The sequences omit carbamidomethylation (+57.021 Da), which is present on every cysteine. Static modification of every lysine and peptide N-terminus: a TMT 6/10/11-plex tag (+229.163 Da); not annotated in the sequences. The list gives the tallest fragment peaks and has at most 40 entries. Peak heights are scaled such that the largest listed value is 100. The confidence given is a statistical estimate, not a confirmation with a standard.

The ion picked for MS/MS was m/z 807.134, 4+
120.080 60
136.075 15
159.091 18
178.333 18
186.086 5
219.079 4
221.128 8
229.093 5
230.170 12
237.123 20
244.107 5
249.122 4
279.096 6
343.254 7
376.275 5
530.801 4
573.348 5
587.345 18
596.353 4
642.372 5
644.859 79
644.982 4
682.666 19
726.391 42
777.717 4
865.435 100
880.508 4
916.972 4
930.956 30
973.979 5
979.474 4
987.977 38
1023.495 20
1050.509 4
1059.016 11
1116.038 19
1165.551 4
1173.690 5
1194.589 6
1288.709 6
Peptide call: ISPDRVYIN(+0.98)YYDMNAANVGWNNSTFA, near certain, 99%
Calculated monoisotopic mass: 3224.5076 Da; Share of listed intensity explained: 87%; Cleavages seen: 13 of 25; Source protein: Macrophage migration inhibitory factor (MIF, P14174); Protein positions: 90-115; Taxon: Homo sapiens
Marked peaks: [(237.123, "y2"), (343.254, "b1"), (642.372, "b4"), (530.801, "b7++"), (1173.690, "b8"), (587.345, "b8++"), (1288.709, "b9"), (644.859, "b9++"), (726.391, "b10++"), (865.435, "b12++"), (930.956, "b13++"), (987.977, "b14++"), (1023.495, "b15++"), (1059.016, "b16++"), (1116.038, "b17++"), (880.508, "b6-NH3"), (1050.509, "b16-NH3++"), (186.086, "internal NA"), (221.128, "internal TF-CO"), (229.093, "internal NN"), (244.107, "internal GW"), (249.122, "internal TF"), (279.096, "internal N(+0.98)Y"), (120.080, "immonium F"), (136.075, "immonium Y"), (159.091, "immonium W"), (230.170, "intact tag")]

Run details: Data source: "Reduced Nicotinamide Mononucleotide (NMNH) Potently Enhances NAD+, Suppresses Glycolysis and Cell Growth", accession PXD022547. The sample comes from Homo sapiens. Experimental condition: material: cultured cells. Peptides were produced with trypsin as the protease. Spectra from Orbitrap Fusion Lumos, fragmentation method HCD.